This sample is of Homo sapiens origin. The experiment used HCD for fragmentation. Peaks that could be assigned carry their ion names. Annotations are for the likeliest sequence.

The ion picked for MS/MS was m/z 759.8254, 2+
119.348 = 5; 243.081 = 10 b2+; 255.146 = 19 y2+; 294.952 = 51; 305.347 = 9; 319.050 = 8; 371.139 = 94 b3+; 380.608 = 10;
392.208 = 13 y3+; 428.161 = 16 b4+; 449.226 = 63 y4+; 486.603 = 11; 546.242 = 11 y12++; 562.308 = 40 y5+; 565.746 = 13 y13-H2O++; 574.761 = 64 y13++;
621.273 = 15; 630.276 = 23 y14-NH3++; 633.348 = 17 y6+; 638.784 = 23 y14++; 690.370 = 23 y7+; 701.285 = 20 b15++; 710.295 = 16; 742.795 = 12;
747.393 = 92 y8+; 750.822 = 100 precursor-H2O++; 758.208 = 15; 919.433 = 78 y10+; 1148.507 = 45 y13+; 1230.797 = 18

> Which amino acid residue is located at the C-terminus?
Valine, written V.

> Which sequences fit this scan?
(pyro)-QMQGGDGDGGALGHHV
Est. probability: 99%